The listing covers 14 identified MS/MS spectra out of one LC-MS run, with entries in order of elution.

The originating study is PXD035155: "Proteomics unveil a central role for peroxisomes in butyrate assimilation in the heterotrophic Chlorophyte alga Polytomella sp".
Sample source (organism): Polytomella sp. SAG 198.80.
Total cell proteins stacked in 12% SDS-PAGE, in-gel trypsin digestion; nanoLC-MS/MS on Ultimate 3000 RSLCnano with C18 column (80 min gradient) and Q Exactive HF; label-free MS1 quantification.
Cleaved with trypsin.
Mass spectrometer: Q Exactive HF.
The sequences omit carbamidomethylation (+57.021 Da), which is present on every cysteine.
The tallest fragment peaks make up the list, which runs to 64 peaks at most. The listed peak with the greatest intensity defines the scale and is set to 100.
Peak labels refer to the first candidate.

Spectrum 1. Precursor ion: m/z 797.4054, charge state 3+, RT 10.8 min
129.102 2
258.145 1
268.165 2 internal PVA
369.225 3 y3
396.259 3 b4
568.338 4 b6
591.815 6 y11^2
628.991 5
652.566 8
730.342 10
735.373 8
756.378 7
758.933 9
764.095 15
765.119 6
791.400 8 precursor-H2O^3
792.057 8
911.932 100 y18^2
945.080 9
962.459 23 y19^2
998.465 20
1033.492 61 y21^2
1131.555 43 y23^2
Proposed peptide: KPVAATPAGENGDESAPTTARPPR
Confidence: probable, 90%
Chemical formula: C100H164N32O36
Bond coverage: 7 of 23
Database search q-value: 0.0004
Protein: Hyaluronan/mRNA-binding protein domain-containing protein (PPAR00522_LOCUS22063, A0A7S0YTE5)

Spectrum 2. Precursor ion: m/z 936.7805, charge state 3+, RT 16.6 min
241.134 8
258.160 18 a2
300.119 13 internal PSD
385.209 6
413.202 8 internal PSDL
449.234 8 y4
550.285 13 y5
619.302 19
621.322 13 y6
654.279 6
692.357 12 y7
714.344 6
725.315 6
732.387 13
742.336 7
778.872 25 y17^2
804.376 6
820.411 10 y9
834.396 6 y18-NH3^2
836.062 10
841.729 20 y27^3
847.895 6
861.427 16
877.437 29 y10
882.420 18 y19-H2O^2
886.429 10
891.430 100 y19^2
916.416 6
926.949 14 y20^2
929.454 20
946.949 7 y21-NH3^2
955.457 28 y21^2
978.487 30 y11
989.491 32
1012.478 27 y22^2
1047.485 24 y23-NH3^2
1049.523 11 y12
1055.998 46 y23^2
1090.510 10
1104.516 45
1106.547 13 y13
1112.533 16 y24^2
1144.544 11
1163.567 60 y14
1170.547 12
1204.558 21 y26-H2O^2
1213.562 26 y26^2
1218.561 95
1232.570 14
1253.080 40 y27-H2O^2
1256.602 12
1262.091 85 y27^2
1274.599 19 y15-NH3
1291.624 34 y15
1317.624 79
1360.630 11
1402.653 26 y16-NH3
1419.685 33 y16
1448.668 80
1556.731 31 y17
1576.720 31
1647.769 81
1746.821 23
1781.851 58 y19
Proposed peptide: WVPSDLSNGAPQHQQGGATGGAAATSNTK
Confidence: secure, 99%
Chemical formula: C117H182N38O43
Bond coverage: 21 of 28
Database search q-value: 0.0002
Protein: methylmalonate-semialdehyde dehydrogenase (CoA acylating) (PPAR00522_LOCUS416, A0A7S0UIT6)

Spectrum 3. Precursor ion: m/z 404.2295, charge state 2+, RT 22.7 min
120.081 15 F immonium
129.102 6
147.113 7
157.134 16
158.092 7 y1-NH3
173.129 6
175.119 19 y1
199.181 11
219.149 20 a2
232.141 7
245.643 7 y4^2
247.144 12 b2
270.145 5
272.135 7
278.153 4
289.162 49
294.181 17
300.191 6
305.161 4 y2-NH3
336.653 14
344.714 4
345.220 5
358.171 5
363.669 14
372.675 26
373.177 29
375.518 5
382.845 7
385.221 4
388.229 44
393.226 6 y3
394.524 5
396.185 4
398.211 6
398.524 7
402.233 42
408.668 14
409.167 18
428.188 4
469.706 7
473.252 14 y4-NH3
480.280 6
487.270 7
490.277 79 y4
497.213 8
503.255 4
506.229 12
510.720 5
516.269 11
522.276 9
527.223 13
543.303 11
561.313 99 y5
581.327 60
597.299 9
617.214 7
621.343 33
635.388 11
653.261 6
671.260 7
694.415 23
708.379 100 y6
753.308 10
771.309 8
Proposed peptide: VFAPAFR
Confidence: secure, 99%
Chemical formula: C40H58N10O8
Bond coverage: 5 of 6
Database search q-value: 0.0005
Protein: DnaJ homolog subfamily C member 2 (PPAR00522_LOCUS4686, A0A7S0USX6)

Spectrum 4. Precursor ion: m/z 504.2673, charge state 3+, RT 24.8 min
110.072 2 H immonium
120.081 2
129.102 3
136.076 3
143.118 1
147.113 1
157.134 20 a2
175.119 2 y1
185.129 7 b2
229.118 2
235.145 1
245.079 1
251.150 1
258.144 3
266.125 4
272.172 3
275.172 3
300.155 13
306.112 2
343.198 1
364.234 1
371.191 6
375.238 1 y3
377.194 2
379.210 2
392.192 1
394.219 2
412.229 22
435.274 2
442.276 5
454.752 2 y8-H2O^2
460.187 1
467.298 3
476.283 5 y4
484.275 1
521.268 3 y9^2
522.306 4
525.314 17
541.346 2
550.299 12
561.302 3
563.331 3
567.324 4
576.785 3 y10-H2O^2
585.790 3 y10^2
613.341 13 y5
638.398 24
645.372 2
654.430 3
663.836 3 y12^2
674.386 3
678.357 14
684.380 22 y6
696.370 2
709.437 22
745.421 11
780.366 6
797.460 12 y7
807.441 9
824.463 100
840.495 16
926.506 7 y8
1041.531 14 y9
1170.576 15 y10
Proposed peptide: ALGVEDELAHTSIR
Confidence: secure, 99%
Chemical formula: C64H107N19O23
Bond coverage: 10 of 13
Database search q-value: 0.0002
Protein: cysteine desulfurase (PPAR00522_LOCUS11277, A0A6U0VN47)
Another precursor seems to contribute: ALADPLPGVR [z=2] - b4 371.191, y5 541.346, y6 638.398, y8 824.463

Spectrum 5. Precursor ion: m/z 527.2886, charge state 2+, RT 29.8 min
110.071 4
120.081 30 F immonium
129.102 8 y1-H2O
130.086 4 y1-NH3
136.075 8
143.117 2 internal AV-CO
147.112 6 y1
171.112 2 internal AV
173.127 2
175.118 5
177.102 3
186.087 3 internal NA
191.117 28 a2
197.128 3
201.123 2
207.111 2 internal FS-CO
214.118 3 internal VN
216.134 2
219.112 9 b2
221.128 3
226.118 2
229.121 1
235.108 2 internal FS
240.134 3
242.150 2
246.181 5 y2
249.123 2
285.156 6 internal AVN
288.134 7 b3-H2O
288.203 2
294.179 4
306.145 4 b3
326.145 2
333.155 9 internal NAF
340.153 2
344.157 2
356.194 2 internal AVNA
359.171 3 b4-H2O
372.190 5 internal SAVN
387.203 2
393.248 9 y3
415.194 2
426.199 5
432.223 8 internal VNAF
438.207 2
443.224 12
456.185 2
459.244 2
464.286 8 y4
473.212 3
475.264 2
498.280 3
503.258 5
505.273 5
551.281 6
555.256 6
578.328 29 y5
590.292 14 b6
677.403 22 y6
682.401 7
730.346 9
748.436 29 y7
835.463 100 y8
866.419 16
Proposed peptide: AFSAVNAFVK
Confidence: secure, 99%
Chemical formula: C50H76N12O13
Bond coverage: 8 of 9
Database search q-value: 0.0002
Protein: Heat shock protein 90 (PPAR00522_LOCUS21961, A0A7S0YTP6)

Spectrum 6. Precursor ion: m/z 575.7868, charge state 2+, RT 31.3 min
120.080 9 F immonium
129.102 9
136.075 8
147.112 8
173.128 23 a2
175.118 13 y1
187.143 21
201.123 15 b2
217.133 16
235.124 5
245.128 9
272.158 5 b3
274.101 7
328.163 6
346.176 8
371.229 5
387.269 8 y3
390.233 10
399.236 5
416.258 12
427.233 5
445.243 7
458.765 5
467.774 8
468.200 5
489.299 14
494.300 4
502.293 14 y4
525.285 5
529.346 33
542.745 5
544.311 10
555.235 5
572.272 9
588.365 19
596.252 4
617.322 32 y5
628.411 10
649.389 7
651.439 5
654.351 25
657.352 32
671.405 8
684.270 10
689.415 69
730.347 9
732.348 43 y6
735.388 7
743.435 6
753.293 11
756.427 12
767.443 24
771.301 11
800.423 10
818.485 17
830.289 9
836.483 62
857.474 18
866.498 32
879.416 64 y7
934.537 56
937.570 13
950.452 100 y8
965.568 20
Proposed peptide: SLAFDDDIVR
Confidence: probable, 90%
Chemical formula: C50H79N13O18
Bond coverage: 7 of 9
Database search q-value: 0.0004
Protein: catalase (PPAR00522_LOCUS17514, A0A7S0VC05)
Another precursor seems to contribute: TIPFTVVATAK [z=2] - y1 147.112, y4 390.233, y5 489.299, y6 588.365, y7 689.415, y8 836.483

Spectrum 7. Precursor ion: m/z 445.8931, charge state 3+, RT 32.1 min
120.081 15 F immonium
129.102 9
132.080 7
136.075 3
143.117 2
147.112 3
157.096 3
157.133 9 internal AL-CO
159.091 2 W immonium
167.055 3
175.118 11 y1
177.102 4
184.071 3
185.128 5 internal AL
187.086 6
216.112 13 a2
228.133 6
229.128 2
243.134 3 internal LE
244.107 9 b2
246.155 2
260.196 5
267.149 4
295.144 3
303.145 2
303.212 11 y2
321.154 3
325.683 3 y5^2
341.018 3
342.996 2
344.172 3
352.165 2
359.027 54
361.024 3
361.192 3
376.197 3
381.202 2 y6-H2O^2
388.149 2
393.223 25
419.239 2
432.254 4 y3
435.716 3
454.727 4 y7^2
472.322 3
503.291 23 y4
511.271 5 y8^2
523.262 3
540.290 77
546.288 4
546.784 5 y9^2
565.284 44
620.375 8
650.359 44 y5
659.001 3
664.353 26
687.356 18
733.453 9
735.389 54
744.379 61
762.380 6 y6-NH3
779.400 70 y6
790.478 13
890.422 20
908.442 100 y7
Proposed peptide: GWALEEFAEKR
Confidence: secure, 99%
Chemical formula: C61H90N16O18
Bond coverage: 9 of 10
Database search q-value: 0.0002
Protein: Uncharacterized protein (PPAR00522_LOCUS4017, A0A7S0US36)

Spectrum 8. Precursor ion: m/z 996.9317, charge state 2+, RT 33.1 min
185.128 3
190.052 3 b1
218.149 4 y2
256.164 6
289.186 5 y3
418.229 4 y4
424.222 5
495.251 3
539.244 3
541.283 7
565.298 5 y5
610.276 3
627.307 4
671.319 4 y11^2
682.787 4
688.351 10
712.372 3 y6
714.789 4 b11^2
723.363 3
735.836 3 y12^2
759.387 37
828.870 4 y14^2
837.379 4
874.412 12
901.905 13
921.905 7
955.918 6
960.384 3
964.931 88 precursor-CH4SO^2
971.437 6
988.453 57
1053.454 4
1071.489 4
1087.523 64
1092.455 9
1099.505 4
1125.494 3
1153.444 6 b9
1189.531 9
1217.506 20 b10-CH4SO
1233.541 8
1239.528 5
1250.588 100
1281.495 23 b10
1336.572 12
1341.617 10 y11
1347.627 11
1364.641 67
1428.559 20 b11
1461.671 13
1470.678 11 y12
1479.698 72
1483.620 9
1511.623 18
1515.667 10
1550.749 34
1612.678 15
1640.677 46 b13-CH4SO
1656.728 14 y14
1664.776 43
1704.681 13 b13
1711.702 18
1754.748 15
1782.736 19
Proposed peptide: [+42.0106]-M[+15.9949]FGEESEREQFFEAAK
Confidence: probable, 90%
Chemical formula: C87H125N21O31S
Bond coverage: 10 of 15
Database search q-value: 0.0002
Protein: Mitochondrial import receptor subunit TOM20 (PPAR00522_LOCUS22464, A0A7S0VMK6)

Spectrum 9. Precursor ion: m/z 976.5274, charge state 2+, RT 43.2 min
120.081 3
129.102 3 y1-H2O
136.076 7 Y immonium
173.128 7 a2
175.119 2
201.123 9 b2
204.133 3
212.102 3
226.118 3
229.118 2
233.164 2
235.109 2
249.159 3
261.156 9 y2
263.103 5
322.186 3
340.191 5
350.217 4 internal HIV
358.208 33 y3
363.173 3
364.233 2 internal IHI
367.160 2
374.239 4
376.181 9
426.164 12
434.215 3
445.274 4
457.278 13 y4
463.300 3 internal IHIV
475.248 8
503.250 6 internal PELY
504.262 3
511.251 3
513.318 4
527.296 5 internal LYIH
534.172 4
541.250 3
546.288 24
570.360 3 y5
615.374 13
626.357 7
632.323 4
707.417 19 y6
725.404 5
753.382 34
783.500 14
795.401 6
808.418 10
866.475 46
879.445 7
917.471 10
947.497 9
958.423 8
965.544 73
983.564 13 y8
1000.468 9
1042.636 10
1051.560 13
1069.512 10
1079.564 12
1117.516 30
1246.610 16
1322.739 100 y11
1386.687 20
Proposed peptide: SLLDSNPELYIHIVPNK
Confidence: secure, 99%
Chemical formula: C89H142N22O27
Bond coverage: 8 of 16
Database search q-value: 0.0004
Protein: Histidine kinase/HSP90-like ATPase domain-containing protein (PPAR00522_LOCUS4346, A0A7S0UNZ3)

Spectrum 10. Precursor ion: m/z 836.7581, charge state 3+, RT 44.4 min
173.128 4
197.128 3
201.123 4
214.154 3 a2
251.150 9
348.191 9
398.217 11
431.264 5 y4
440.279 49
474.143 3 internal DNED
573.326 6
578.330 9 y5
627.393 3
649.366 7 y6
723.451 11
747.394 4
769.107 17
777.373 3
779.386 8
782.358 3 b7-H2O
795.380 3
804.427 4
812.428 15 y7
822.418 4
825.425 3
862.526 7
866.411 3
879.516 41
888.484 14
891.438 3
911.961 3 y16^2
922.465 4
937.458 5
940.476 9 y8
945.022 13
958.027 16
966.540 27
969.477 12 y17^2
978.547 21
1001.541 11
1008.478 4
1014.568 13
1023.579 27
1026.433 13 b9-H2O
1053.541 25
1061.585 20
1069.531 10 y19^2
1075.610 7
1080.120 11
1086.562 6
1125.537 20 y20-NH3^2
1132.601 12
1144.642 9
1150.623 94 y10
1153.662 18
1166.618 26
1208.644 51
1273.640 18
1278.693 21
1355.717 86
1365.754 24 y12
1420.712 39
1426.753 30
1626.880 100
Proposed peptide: QLESIDNEDVSKPLQYAFGNLK
Confidence: probable, 90%
Chemical formula: C111H174N28O38
Bond coverage: 10 of 21
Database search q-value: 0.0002

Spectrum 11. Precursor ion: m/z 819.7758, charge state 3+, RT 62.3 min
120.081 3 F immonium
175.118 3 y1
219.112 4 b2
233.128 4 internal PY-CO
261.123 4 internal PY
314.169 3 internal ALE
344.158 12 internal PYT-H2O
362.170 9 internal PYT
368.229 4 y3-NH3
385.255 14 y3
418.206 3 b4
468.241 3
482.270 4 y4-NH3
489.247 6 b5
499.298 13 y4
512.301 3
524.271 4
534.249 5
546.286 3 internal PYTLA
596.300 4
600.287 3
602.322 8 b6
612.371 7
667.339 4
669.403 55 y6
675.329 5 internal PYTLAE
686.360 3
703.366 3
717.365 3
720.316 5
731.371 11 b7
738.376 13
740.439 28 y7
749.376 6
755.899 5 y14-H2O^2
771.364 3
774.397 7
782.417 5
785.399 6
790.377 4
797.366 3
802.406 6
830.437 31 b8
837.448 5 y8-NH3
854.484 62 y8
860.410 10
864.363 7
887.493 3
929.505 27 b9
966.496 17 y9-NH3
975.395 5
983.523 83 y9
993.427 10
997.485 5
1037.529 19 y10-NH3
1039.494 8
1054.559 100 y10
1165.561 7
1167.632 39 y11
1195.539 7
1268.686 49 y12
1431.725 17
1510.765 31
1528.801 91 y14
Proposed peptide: AFAQALEVVPYTLAENAGLNPIR
Confidence: secure, 99%
Chemical formula: C112H177N29O33
Bond coverage: 17 of 22
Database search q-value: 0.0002

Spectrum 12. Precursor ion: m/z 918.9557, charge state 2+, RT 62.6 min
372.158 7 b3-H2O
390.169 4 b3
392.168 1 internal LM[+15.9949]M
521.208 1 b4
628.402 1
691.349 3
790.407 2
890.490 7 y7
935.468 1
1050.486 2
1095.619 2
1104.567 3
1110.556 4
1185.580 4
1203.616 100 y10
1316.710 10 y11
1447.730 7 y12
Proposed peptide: ELM[+15.9949]MLPTDMALLWTR
Confidence: probable, 90%
Chemical formula: C81H133N19O23S3
Bond coverage: 4 of 14
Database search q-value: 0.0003
Protein: Cytochrome c peroxidase, mitochondrial (PPAR00522_LOCUS15961, A0A7S0V7B4)

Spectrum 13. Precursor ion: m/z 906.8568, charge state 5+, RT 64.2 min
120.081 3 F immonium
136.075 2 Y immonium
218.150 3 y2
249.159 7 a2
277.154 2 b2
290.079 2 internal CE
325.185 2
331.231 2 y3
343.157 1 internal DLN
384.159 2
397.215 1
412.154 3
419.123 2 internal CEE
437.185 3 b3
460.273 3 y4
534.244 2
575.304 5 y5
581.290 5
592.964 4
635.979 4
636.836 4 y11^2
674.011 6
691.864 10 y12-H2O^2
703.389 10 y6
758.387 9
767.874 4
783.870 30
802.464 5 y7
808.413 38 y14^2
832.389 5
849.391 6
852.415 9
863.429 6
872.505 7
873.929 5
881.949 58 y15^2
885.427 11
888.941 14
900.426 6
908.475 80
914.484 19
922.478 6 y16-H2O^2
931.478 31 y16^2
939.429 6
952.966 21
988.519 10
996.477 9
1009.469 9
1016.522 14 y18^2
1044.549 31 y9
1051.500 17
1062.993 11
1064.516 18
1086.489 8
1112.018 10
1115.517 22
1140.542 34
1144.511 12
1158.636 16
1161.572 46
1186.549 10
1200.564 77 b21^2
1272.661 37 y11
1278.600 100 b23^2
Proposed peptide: IYCEETGDNKWAALLDHLVGNVGIVFTNQDLNQVKDEIAK
Confidence: probable, 90%
Chemical formula: C200H313N53O65S
Bond coverage: 16 of 39
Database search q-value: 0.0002
Protein: 60S acidic ribosomal protein P0 (PPAR00522_LOCUS22097, A0A7S0YXH1)

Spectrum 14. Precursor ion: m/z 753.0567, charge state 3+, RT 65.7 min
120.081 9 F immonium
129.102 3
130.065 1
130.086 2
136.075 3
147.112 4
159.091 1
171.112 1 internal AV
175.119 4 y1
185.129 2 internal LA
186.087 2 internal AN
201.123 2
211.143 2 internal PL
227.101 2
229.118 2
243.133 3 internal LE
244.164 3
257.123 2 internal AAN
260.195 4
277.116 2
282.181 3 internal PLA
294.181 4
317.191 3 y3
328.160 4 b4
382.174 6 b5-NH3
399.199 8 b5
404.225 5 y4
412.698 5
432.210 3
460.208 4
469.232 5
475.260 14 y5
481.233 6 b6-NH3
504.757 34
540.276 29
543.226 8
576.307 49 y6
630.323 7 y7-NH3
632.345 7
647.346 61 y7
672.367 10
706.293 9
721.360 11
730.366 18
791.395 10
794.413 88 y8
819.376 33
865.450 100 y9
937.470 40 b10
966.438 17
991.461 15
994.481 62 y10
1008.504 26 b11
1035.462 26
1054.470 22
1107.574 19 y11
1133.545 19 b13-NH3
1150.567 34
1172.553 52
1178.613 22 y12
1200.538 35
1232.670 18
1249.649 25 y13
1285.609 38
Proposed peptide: AAANAVNDPLAAALEAFATASAAR
Confidence: secure, 99%
Chemical formula: C97H157N29O33
Bond coverage: 15 of 23
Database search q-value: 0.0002
Protein: AB hydrolase-1 domain-containing protein (PPAR00522_LOCUS13068, A0A7S0YI64)